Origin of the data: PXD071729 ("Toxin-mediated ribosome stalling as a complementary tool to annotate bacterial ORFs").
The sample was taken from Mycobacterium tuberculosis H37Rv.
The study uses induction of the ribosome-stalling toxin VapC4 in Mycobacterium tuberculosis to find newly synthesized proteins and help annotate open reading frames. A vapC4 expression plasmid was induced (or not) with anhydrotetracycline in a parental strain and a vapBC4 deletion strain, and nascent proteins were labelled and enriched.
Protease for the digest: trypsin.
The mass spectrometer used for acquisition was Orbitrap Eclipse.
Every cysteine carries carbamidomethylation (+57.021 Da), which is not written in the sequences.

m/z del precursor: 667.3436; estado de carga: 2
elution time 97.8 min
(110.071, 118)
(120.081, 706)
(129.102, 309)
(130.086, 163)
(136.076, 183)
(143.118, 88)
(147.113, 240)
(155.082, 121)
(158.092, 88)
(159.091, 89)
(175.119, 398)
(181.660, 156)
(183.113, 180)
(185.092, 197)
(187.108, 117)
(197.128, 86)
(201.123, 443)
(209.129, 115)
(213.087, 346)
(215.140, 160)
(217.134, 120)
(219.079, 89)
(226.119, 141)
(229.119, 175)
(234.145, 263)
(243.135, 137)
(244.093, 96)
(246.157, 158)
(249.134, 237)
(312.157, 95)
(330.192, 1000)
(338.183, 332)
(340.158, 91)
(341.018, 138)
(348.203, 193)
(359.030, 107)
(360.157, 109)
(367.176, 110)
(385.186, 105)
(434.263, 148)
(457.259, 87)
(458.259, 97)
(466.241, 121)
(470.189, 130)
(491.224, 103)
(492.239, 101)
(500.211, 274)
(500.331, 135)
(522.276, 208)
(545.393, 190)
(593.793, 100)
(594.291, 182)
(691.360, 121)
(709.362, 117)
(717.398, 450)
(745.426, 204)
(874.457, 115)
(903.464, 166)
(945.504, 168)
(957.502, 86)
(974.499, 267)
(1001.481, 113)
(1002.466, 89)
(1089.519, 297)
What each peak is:
* 143.118 = a2
* 158.092 = y1-NH3
* 175.119 = y1
* 246.157 = y2
* 745.426 = y7
* 874.457 = y8
* 945.504 = y9
Possible identities:
* GLAM(+15.99)AEALVSEAR, 0.90
Elemental formula: C55H96N16O20S; Calculated mass: 1332.6708 Da; Matched intensity: 10%; Bonds covered: 5 of 12; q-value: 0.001; Protein match: Multidomain regulatory protein Rv1364c (Rv1364c, P9WLZ7); Species: Mycobacterium tuberculosis; Order not shown by the fragments: G1-M4, A7-E11